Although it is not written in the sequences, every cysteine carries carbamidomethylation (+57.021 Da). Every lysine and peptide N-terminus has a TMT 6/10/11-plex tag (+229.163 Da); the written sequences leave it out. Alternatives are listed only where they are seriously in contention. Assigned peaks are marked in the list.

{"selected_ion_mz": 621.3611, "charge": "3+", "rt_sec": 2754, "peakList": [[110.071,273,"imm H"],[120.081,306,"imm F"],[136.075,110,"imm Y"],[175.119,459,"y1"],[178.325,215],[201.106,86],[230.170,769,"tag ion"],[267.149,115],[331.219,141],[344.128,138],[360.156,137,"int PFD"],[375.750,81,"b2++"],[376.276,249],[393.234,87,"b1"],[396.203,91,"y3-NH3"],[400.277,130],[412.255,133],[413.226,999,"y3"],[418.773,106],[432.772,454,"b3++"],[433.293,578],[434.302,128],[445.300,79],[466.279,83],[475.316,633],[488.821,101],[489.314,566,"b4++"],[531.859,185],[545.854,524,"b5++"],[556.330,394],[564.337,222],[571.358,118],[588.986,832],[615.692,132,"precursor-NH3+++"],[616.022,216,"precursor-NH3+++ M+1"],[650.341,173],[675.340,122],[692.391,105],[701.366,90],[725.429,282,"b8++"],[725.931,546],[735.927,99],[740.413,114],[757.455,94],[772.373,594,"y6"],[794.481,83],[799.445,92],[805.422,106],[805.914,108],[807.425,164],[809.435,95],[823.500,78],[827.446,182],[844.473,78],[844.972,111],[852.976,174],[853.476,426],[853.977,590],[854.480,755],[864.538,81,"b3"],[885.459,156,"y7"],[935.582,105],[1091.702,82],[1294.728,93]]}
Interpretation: YKNILPFDHTR (firm)
Modifications: only the fixed ones
Chemical formula: C81[13C]8H138N20[15N]2O21
Precursor mass error: -0.1 ppm
Bonds covered: 7 of 10
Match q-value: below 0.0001
Source protein: Tyrosine-protein phosphatase non-receptor type 11 (PTPN11, Q06124)
Position in protein: 279-289
Order not fixed by the main ion series: P6-D8, H9-T10

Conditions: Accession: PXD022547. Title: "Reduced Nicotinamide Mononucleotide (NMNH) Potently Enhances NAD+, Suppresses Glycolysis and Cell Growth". Sampled organism(s): Homo sapiens. Experimental condition: material: cultured cells. Enzyme used for proteolysis: trypsin. Mass spectrometer: Orbitrap Fusion Lumos. Fragmentation method: HCD.